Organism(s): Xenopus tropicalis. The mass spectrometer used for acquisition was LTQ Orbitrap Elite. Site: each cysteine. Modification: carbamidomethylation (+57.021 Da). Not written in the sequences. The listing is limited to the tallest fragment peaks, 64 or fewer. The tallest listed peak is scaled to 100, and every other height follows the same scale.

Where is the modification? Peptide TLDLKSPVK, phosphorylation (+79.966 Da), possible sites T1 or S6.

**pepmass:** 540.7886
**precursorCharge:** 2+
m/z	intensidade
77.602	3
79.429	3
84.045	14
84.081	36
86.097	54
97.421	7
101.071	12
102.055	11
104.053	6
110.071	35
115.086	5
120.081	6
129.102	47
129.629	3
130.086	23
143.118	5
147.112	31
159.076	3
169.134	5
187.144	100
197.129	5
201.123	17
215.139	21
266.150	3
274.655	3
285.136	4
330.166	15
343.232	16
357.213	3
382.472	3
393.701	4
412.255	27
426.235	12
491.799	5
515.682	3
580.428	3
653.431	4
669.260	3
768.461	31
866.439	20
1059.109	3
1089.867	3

b2 at 215.139, b3 at 330.166 and y7 at 866.439: consistent with S6, not with T1. The modification lies on S6, hence TLDLKS[+79.9663]PVK.

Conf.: very strong
Ion assignments: 84.081 imm K-NH3 | 86.097 imm L/I | 129.102 y1-H2O | 130.086 y1-NH3 | 147.112 y1 | 187.144 a2 | 197.129 b2-H2O | 215.139 b2 | 330.166 b3 | 343.232 y3 | 357.213 DLK internal | 412.255 y4-H3PO4 | 491.799 precursor-H3PO4²⁺ | 653.431 y6-H3PO4 | 768.461 y7-H3PO4 | 866.439 y7